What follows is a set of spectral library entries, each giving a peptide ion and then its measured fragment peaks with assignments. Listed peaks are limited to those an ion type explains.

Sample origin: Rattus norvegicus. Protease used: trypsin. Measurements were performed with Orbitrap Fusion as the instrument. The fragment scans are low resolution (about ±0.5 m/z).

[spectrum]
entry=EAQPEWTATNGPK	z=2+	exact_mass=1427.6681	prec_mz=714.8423
# mass/charge;INTENSITY;assignment
129.15;65;y1-18
147.15;46;y1
159.15;29;W immonium
173.12;48;a2
183.16;64;b2-18
201.12;27;b2
226.16;16;y2-18
227.13;68;y2-17
244.17;42;y2
301.23;35;y3
311.10;25;b3-18
415.34;23;y4
516.27;39;y5
587.34;25;y6
670.31;16;y7-18
688.35;71;y7
689.38;26;y7 iso1
874.44;64;y8
875.45;28;y8 iso1
1100.63;100;y10
1101.56;67;y10 iso1
How sure: very strong

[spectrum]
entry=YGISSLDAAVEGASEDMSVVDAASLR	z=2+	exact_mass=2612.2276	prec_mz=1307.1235
# mass/charge;INTENSITY;assignment
175.08;23;y1
221.05;16;b2
288.13;14;y2
334.20;10;b3
375.35;13;y3
403.25;21;b4-18
404.21;8;b4-18 iso1
421.30;11;b4
428.23;8;y4-18
508.22;12;b5
517.34;100;y5
518.34;31;y5 iso1
632.39;18;y6
718.38;11;b7-18
830.52;8;y8
917.51;20;y9
1048.65;64;y10
1049.59;23;y10 iso1
1163.77;10;y11 or b12
1292.72;13;y12
1379.61;16;y13
1380.70;10;y13 iso1
How sure: very strong

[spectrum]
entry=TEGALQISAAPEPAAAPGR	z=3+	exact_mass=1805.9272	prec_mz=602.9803
# mass/charge;INTENSITY;assignment
175.16;30;y1
231.11;31;b2
260.13;17;a3
288.16;38;b3
320.30;35;y7^2+
329.31;18;y3
359.15;20;b4
383.25;15;y4-17
454.28;17;b5-18 or y5-17
471.26;38;y5
542.35;28;y6
639.39;100;y7
640.34;26;y7 iso1
768.35;20;y8
865.62;23;y9
How sure: very strong

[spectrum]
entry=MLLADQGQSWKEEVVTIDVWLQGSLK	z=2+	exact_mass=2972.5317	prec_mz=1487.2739
# mass/charge;INTENSITY;assignment
147.09;24;y1
217.18;32;a2
245.17;37;b2
260.36;47;y2
358.37;39;b3
404.35;100;y4
429.31;50;b4
532.28;46;y5
645.34;26;y6
672.42;28;b6
813.56;26;y7-18
831.52;43;y7
1045.51;27;y9
1259.81;54;y11
1358.90;33;y12
How sure: very strong